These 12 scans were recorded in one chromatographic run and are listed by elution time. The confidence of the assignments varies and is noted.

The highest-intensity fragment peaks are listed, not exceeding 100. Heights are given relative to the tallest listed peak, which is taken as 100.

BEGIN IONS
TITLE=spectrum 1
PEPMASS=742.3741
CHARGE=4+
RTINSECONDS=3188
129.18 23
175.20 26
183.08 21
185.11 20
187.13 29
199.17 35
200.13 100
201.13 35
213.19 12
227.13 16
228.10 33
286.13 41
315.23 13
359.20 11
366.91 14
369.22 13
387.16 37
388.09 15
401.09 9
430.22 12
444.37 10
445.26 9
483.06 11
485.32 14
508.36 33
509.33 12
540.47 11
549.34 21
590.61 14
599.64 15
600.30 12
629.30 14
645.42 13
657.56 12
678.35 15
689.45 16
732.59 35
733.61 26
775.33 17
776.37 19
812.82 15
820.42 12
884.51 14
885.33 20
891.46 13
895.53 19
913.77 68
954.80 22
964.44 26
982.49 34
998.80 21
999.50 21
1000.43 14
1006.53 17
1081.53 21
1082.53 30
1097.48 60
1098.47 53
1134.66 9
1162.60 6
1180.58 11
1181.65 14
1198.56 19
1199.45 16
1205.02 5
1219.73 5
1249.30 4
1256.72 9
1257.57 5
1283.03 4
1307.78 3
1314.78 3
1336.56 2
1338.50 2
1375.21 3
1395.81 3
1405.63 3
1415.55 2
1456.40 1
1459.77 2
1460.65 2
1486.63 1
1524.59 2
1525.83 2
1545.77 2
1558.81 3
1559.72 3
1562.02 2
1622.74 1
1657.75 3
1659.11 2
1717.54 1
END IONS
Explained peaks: y1 at 175.20 | a2 at 200.13 | b2 at 228.10 | b3 at 315.23 | y6++ at 366.91 | y4 at 508.36 | y4 iso1 at 509.33 | y5 at 645.42 | b12++ at 657.56 | y6 or y19+++ at 732.59 | y20+++ at 775.33 | y21+++ at 812.82 | b22+++ at 820.42 | b16-H2O++ or y23+++ at 884.51 | y7 at 895.53 | y24+++ at 913.77 | y8-H2O at 964.44 | y8 at 982.49 | y9 at 1081.53 | y10 at 1180.58 | y22++ at 1283.03
Candidate: NLSSQLQTGRDLEDEVVVSYSHPHVR as its M+1 isotope [0.50]; alternatively NLSSQLQ(+0.98)TGRDLEDEVVVSYSHPHVR [0.25]; alternatively NLSSQ(+0.98)LQTGRDLEDEVVVSYSHPHVR [0.05]

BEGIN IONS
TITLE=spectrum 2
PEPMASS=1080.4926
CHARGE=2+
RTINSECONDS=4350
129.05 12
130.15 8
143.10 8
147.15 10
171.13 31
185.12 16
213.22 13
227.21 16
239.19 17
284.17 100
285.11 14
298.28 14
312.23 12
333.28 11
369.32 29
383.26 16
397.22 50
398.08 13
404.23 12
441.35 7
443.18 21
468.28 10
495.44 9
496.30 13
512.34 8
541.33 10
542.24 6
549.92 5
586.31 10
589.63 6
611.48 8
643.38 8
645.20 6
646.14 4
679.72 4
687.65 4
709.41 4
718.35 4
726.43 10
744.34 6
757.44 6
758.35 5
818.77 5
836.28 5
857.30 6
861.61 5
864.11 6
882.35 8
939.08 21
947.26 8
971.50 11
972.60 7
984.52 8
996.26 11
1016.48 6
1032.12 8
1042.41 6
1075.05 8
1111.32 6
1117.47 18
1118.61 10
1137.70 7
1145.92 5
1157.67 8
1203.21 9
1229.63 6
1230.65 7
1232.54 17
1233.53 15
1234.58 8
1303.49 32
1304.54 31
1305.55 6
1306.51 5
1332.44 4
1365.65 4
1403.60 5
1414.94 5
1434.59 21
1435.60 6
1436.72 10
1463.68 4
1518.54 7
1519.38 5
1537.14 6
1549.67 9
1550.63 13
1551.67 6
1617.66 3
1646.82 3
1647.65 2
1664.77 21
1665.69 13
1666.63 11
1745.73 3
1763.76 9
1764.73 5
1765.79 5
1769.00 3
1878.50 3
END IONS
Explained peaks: y1-H2O at 129.05 | a2 at 143.10 | y1 at 147.15 | b2 at 171.13 | b3 at 284.17 | y3 at 333.28 | a4 at 369.32 | b4 at 397.22 | b4 iso1 at 398.08 | y4 at 404.23 | a5 at 468.28 | b5 at 496.30 | y5 at 541.33 | b6 at 611.48 | b7 at 726.43 | y7 at 757.44 | y17++ at 882.35 | y18++ at 939.08 | b14 at 1403.60 | y14 at 1434.59 | y14 iso1 at 1435.60 | y15 at 1549.67 | y16 at 1664.77 | y16 iso1 at 1665.69 | y17-H2O at 1745.73 | y17 at 1763.76 | y17 iso1 at 1764.73
Candidate: VAILVDDM[+15.9949]ADTCGT[-18.0106]ICHAADK [0.15]; alternatively VAILVDDM[+15.9949]ADT[-18.0106]CGTICHAADK [0.15]; alternatively VAILVDDM[+15.9949]AD[-18.0106]TCGTICHAADK [0.05]
Positional isomers that this scan does not fully resolve.

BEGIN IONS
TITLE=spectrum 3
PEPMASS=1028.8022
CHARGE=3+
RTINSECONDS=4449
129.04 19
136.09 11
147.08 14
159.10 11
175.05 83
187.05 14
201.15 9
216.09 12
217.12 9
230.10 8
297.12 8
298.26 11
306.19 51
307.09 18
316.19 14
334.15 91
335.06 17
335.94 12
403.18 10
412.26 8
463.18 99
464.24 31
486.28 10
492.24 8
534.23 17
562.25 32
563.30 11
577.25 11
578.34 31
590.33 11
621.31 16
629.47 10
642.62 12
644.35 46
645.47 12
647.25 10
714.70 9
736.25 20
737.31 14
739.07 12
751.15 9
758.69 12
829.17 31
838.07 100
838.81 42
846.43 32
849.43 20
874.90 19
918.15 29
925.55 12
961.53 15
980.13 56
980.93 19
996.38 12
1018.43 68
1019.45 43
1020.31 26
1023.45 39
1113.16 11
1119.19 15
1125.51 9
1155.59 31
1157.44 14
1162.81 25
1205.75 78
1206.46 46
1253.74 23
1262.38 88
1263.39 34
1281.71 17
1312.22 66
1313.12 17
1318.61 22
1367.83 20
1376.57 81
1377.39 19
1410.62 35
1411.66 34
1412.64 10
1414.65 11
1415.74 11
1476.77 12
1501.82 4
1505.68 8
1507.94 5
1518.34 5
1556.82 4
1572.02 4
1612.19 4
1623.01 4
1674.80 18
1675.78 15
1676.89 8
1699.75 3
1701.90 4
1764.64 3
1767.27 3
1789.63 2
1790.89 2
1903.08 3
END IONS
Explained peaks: imm. Y at 136.09 | imm. W at 159.10 | y1 at 175.05 | a2 at 306.19 | b2-H2O at 316.19 | b2 at 334.15 | y3 at 403.18 | b3 at 463.18 | b3 iso1 at 464.24 | a4 at 534.23 | b4 at 562.25 | y10++ at 578.34 | y5 at 644.35 | y5 iso1 at 645.47 | y13++ at 739.07 | y15++ at 838.07 | y7 at 846.43 | b16-H2O++ or y24+++ at 874.90 | y8 at 961.53 | y26+++ or y18++ at 980.13 | y9 at 1018.43 | y9 iso1 at 1019.45 | b9 at 1125.51 | y10 at 1155.59 | y22++ at 1205.75 | y23++ at 1262.38 | y11 at 1318.61 | y25++ at 1376.57 | b12 at 1410.62 | b12 iso1 at 1411.66 | y13 at 1476.77 | y15 at 1674.80 | y15 iso1 at 1675.78 | y16 at 1789.63
Candidate: FWEVISD(-18.01)EHGIDPTGTYHGDSDLQLDR [0.35]; alternatively FWEVIS(-18.01)DEHGIDPTGTYHGDSDLQLDR [0.30]; alternatively FWEVISDE(-18.01)HGIDPTGTYHGDSDLQLDR [0.20]
Positional isomers that this scan does not fully resolve.

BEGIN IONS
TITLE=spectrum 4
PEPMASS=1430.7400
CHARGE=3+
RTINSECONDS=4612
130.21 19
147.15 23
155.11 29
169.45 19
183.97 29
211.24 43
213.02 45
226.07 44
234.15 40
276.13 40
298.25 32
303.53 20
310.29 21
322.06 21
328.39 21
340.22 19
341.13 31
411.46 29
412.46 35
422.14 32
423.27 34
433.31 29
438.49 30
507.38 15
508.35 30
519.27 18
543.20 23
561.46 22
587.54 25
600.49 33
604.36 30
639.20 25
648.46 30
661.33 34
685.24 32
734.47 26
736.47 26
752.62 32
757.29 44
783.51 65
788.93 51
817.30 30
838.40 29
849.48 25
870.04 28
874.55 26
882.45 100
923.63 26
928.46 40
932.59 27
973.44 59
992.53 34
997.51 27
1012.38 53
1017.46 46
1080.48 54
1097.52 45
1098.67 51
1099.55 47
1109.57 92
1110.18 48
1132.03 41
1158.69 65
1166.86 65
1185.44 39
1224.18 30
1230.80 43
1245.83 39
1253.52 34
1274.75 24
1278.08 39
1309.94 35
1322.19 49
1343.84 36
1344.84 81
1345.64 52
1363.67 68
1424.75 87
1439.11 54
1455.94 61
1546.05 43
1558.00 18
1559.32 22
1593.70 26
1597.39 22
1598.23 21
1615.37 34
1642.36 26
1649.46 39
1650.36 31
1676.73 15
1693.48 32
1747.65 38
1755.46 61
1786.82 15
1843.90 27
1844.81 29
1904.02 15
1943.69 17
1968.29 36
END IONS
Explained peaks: y1 at 147.15 | y2 at 234.15 | y6 at 604.36 | b12++ at 648.46 | b7 at 783.51 | b8 at 882.45 | b17++ or y26+++ at 923.63 | b10 at 1097.52 | y21++ at 1109.57 | b22++ at 1185.44 | y38+++ at 1344.84 | b30++ at 1593.70 | y16-NH3 at 1676.73 | b34++ at 1843.90 | y37++ at 1968.29
Candidate: KEPEVTVVSQPTEPQPVLIPSININSDSGENKEEIGSLSK as its M+1 isotope [0.70]; alternatively KEPEVTVVSQPTEPQ(+0.98)PVLIPSININSDSGENKEEIGSLSK [0.10]
The 1 Da shift has two readings: isotope or deamidation.

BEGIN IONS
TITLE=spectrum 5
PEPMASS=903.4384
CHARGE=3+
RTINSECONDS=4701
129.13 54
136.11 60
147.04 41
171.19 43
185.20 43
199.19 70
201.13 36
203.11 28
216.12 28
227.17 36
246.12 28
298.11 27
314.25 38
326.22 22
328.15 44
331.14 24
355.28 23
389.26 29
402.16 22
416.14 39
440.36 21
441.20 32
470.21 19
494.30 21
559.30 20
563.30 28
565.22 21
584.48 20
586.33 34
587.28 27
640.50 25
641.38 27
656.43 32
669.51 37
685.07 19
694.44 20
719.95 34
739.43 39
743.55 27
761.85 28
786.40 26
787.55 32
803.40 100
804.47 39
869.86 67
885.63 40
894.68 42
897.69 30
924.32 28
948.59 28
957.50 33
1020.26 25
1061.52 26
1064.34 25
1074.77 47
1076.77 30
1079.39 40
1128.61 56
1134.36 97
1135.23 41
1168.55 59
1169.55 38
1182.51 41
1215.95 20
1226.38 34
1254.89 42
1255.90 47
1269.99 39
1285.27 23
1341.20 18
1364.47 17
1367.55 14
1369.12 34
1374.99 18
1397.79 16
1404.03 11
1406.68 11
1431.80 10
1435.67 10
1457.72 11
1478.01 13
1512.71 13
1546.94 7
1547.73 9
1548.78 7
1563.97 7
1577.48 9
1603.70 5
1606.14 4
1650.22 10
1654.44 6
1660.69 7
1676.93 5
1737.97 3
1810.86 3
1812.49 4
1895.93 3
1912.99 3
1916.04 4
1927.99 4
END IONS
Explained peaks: y1-H2O at 129.13 | imm. Y at 136.11 | y1 at 147.04 | a2 at 171.19 | b2 at 199.19 | b3 at 328.15 | y4 at 416.14 | b4 at 441.20 | y5 at 563.30 | a6 at 641.38 | b11++ at 656.43 | b6 at 669.51 | y6 at 694.44 | b13-H2O++ at 761.85 | y22+++ at 869.86 | precursor-H2O+++ at 897.69 | y17++ at 1020.26 | y18++ at 1076.77 | y19++ at 1134.36 | y10 at 1168.55 | y10 iso1 at 1169.55 | y21++ at 1255.90 | y12 at 1397.79 | y13 at 1512.71
Candidate: TPELN(+0.98)LDQFHDKTPYTIMFGPDK [0.65]; alternatively TPELNLDQFHDKTPYTIMFGPDK as its M+1 isotope [0.25]
The 1 Da shift has two readings: isotope or deamidation.

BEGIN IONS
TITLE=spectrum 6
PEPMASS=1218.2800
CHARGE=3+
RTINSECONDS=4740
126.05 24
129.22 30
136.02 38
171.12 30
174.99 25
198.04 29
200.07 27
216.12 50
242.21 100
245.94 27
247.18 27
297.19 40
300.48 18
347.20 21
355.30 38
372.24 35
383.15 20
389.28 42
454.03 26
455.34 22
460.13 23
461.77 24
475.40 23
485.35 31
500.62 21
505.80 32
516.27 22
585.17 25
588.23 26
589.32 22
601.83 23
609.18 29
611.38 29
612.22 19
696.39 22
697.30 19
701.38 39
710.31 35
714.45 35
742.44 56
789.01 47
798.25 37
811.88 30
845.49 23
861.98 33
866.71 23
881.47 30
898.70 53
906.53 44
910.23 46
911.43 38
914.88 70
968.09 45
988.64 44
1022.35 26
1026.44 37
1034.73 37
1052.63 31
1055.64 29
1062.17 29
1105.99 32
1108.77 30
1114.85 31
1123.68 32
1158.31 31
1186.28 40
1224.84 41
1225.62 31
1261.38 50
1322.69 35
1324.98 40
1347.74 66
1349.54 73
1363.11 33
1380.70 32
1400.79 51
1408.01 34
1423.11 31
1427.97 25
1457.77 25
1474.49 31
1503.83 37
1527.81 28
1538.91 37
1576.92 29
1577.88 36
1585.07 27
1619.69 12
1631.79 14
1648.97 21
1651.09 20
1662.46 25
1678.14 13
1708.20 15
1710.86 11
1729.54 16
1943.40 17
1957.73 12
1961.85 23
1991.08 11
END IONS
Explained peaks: imm. Y at 136.02 | y1 at 174.99 | b2 at 242.21 | b3 at 355.30 | a4 at 455.34 | b5 at 611.38 | y6 at 710.31 | y15++ at 789.01 | y8 at 910.23 | y21++ at 1105.99 | b9 at 1123.68 | y11 at 1224.84 | y13 at 1380.70 | y15 at 1576.92 | y29++ at 1585.07
Candidate: IQLQQQQQQSCQHLGLLTPVGVGEQLSEGDYAR as its M+1 isotope [0.90]

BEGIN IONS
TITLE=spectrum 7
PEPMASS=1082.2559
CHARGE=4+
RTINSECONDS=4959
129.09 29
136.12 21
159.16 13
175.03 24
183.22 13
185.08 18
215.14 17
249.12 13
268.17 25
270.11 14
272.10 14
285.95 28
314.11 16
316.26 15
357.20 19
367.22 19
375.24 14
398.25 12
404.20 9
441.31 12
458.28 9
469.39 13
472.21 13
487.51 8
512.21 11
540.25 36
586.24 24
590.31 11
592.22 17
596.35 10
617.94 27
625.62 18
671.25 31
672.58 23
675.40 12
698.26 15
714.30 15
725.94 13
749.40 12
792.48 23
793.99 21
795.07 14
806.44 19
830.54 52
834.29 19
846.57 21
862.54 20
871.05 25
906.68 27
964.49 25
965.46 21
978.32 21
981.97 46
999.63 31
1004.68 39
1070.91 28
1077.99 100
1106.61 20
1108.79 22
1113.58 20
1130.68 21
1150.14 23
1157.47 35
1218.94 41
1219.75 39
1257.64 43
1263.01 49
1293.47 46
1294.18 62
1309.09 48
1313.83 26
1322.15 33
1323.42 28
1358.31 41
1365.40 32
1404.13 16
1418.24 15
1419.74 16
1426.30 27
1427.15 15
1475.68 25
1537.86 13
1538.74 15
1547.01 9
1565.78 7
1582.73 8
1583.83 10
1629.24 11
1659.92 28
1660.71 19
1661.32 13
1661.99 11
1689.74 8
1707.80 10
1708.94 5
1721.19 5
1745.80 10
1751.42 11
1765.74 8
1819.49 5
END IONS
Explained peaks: no ion series assigned
Candidate: no peptide assigned

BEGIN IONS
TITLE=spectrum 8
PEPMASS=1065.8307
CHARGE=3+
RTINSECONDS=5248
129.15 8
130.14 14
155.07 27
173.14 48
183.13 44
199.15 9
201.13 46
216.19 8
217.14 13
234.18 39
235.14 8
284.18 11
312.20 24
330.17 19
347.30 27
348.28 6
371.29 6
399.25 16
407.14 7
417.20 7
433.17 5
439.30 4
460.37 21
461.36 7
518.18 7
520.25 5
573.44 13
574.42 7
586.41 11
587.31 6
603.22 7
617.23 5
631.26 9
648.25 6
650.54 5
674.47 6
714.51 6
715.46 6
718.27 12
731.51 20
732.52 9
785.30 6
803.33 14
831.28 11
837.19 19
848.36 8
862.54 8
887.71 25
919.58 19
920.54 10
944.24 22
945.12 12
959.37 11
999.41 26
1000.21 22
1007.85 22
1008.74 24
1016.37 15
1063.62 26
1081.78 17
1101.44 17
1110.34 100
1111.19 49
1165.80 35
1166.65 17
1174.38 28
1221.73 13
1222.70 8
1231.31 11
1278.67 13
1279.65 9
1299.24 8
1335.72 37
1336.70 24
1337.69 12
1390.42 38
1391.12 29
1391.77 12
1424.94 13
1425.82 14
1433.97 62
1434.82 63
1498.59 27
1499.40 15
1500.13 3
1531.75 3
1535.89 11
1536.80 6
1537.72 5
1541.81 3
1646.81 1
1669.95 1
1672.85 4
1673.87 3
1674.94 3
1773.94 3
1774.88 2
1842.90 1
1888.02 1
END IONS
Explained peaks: y1-H2O at 129.15 | y1-NH3 at 130.14 | b2-H2O at 199.15 | y2-H2O at 216.19 | y2 at 234.18 | y3-NH3 at 330.17 | y3 at 347.30 | b4 at 433.17 | y4 at 460.37 | y4 iso1 at 461.36 | b5-H2O at 518.18 | y5 at 573.44 | y6 at 674.47 | y7-NH3 at 714.51 | b7-H2O at 718.27 | y7 at 731.51 | y7 iso1 at 732.52 | b8-H2O or b15++ at 831.28 | y18++ at 837.19 | y8 at 862.54 | y19++ or y27+++ at 887.71 | y9 at 919.58 | y9 iso1 at 920.54 | y20++ at 944.24 | b9-H2O or b18++ at 959.37 | b10-H2O or b20++ at 1016.37 | y11 at 1063.62 | y22++ at 1081.78 | y23++ at 1110.34 | y24++ at 1174.38 | y13 at 1221.73 | y13 iso1 at 1222.70 | y14 at 1278.67 | y14 iso1 at 1279.65 | y15 at 1335.72 | y15 iso1 at 1336.70 | y29++ at 1425.82 | y17 at 1535.89 | y17 iso1 at 1536.80 | y18 at 1672.85 | y18 iso1 at 1673.87 | y19 at 1773.94 | y19 iso1 at 1774.88 | b17-H2O at 1842.90
Candidate: ESESCD[-18.0106]CLQGFQLTHSLGGGTGSGMGTLLISK [0.15]; alternatively ESE[-18.0106]SCDCLQGFQLTHSLGGGTGSGMGTLLISK [0.05]; alternatively E[-18.0106]SESCDCLQGFQLTHSLGGGTGSGMGTLLISK [0.05]; alternatively ESES[-18.0106]CDCLQGFQLTHSLGGGTGSGMGTLLISK [0.05]
Positional isomers that this scan does not fully resolve.

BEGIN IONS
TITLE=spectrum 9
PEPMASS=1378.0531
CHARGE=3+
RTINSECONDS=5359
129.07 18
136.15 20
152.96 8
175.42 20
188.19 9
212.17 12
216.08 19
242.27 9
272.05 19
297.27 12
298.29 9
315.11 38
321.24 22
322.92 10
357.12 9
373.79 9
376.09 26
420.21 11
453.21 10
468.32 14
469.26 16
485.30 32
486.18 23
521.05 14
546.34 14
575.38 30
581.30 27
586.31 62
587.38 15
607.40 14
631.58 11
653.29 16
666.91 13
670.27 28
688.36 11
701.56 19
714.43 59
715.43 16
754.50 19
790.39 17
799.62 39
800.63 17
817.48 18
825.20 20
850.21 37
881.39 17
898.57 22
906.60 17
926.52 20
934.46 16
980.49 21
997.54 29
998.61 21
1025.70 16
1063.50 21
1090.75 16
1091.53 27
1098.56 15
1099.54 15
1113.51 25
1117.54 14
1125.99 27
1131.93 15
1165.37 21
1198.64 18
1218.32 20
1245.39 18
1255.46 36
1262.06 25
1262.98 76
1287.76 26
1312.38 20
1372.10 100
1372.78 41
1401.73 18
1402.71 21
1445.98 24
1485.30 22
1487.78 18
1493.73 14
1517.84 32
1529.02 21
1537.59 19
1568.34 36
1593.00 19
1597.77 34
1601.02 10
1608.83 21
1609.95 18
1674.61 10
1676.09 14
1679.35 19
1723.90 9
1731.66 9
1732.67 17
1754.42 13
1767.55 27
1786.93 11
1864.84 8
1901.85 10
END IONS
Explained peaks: no ion series assigned
Candidate: no confident match

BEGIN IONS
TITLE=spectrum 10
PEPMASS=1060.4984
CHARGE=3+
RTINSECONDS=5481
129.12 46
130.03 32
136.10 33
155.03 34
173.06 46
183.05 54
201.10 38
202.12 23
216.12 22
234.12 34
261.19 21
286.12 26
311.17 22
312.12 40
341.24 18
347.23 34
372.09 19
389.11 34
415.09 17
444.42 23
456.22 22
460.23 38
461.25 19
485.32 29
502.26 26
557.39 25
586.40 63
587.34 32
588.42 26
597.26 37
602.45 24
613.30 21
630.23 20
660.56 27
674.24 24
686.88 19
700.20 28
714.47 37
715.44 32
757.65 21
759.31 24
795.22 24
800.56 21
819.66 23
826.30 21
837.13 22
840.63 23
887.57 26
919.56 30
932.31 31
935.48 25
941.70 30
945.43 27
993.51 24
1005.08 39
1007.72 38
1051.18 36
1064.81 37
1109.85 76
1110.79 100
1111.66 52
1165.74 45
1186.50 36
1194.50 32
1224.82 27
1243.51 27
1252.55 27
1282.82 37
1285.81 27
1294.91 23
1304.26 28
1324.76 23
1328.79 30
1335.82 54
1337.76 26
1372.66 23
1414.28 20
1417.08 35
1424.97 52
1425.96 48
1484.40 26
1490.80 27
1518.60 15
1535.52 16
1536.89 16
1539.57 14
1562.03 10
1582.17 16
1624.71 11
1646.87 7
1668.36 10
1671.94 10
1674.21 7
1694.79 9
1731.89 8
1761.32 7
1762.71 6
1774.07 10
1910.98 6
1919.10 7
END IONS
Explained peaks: y1-H2O at 129.12 | a2 at 173.06 | b2-H2O at 183.05 | b2 at 201.10 | y2-H2O at 216.12 | y2 at 234.12 | b3-H2O at 312.12 | y3 at 347.23 | y4 at 460.23 | b5-H2O at 502.26 | y6 at 674.24 | y18++ at 837.13 | y19++ or y27+++ at 887.57 | y9 at 919.56 | y23++ at 1109.85 | b27++ at 1304.26 | y15 at 1335.82 | b29++ at 1417.08 | b16 at 1731.89 | y19 at 1774.07
Candidate: EAESCD[-18.0106]CLQGFQLTHSLGGGTGSGMGTLLISK [0.15]; alternatively EAES[-18.0106]CDCLQGFQLTHSLGGGTGSGMGTLLISK [0.10]; alternatively EAE[-18.0106]SCDCLQGFQLTHSLGGGTGSGMGTLLISK [0.10]
Positional isomers that this scan does not fully resolve.

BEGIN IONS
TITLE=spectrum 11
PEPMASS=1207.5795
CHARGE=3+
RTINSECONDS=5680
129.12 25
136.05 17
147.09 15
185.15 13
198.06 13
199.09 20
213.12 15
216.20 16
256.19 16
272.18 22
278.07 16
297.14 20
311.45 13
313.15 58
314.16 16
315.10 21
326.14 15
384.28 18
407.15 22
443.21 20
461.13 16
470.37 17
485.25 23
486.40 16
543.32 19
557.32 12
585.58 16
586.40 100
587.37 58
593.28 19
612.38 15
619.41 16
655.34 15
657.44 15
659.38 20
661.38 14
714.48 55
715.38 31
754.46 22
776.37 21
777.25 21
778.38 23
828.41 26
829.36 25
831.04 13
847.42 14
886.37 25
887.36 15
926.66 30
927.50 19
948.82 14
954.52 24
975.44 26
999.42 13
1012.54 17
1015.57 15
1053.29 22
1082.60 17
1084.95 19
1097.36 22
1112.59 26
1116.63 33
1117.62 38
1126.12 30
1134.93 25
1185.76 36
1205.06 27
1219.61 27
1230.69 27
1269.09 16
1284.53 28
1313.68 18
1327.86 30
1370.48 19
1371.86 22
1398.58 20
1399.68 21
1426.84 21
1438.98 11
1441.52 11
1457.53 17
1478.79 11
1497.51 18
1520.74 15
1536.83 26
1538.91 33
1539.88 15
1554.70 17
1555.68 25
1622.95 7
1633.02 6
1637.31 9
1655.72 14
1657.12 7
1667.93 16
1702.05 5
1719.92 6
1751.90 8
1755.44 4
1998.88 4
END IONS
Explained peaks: y1-H2O at 129.12 | imm. Y at 136.05 | y1 at 147.09 | b2 at 278.07 | b3 at 407.15 | b4 at 593.28 | y8 at 828.41 | y10-H2O at 954.52 | y20++ at 999.42 | y12 at 1116.63 | y29++ at 1457.53 | y16-H2O at 1536.83 | y16 at 1554.70 | b14 at 1622.95 | y17 at 1655.72 | b15-H2O at 1702.05 | b15 at 1719.92
Candidate: YNEWLQDGSQLSSNPLMTPDILGSSGAAVHTCVK as its M+2 isotope [0.85]

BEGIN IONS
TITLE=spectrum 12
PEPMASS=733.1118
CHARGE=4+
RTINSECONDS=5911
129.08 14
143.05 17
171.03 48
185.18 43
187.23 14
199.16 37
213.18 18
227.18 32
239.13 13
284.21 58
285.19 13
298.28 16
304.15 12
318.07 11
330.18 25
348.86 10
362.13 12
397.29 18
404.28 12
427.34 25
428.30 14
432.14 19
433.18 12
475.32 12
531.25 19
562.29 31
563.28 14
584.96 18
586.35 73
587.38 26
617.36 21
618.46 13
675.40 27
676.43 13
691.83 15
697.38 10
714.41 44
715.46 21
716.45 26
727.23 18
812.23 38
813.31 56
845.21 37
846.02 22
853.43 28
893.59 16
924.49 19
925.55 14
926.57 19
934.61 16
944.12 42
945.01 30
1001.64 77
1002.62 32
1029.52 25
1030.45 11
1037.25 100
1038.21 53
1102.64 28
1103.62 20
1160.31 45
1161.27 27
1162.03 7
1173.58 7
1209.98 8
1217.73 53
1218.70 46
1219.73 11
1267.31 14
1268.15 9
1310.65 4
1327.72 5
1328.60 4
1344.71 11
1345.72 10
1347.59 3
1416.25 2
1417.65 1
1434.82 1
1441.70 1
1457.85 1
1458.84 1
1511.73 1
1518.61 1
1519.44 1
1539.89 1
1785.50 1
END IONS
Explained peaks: a2 at 143.05 | b2 at 171.03 | b4++ at 199.16 | b3 at 284.21 | y3-NH3 at 330.18 | b4 at 397.29 | y4 at 404.28 | y5 at 475.32 | y6 at 562.29 | y6 iso1 at 563.28 | y7 at 675.40 | y7 iso1 at 676.43 | y24+++ at 812.23 | y25+++ at 845.21 | b9 at 926.57 | y28+++ at 944.12 | y11 at 1102.64 | y11 iso1 at 1103.62 | y23++ at 1160.31 | y12 at 1173.58 | y24++ at 1217.73 | y25++ at 1267.31 | y13 at 1310.65 | b27++ at 1327.72
Candidate: VAILVDD[-18.0106]M[+15.9949]ADTCGTICHAADKLLSAGATR [0.20]; alternatively VAILVD[-18.0106]DM[+15.9949]ADTCGTICHAADKLLSAGATR [0.15]
Positional isomers that this scan does not fully resolve.

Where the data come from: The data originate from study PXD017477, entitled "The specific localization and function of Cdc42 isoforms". Source species: Homo sapiens. Sample details: strain: HEK; material: cell lysate; extract: GFP-Trap immunoprecipitation, on-bead trypsin/LysC digest; time: 2 days after transfection. Protease for the digest: trypsin. How were the spectra acquired? On Orbitrap Fusion, using HCD. Fragment masses are of low resolution, good to about 0.5 m/z.